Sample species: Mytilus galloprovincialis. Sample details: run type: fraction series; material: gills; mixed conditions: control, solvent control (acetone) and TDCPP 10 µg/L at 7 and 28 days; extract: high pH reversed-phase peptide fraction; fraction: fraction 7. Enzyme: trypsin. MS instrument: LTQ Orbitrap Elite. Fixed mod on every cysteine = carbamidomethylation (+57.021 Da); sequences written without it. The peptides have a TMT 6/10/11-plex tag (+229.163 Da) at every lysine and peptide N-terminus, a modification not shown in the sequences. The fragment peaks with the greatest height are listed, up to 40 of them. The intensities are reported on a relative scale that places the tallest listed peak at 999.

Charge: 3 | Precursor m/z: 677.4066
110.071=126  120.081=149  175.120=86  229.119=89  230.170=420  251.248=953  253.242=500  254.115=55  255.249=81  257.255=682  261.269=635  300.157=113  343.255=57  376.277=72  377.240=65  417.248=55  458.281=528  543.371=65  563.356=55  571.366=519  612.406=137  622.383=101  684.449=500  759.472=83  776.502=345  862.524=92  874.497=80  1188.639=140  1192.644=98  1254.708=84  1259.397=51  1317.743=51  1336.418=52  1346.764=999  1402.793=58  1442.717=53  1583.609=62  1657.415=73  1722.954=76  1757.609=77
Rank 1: LDLIPSSALDFPKR (strong, 90%)
PTMs: only the fixed ones; Chemical formula: C88[13C]8H158N20[15N]2O25; Explained intensity: 50%; Neutral mass: 2029.198 Da
Fragment matches: y1 at 175.12; y4 at 776.50; y10 at 1346.76; b1 at 343.26; b2 at 458.28; b3 at 571.37; b4 at 684.45; b10 at 1254.71; y3-17 at 612.41; y4-17 at 759.47; y5-17 at 874.50; a3 at 543.37; DL internal at 229.12; ALD internal at 300.16; immonium F at 120.08; cleaved tag at 230.17